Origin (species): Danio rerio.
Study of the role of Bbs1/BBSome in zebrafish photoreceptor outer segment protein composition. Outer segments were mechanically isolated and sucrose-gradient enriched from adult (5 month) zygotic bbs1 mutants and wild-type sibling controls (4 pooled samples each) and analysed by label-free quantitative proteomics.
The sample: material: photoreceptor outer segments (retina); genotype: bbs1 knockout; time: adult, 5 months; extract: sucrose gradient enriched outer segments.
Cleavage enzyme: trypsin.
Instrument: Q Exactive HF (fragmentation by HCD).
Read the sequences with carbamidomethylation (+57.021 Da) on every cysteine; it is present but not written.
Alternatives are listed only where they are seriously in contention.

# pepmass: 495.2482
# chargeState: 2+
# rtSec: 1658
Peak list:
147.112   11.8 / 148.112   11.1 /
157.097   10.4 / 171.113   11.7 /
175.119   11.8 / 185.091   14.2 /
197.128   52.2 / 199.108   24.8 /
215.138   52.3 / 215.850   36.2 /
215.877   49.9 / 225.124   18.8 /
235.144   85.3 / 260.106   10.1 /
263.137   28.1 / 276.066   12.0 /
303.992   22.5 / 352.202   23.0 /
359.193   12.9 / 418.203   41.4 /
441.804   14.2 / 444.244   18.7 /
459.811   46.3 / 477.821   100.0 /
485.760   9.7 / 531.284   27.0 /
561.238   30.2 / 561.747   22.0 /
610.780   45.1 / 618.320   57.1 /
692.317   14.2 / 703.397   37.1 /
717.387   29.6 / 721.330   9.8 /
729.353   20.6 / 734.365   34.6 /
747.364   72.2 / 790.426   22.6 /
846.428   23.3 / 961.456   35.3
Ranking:
1) EIESLNER	secure
Modifications: none
Chemical formula: C40H68N12O17
Theoretical neutral mass: 988.4825 Da
Mass error: -0.7 ppm
Bond coverage: 5 of 7
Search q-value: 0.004
Neutral mass: 988.482 Da
Annotation: 175.119 y1; 418.203 y3; 531.284 y4; 618.320 y5; 747.364 y6; 729.353 y6-18; 225.124 b2-18; 215.138 a2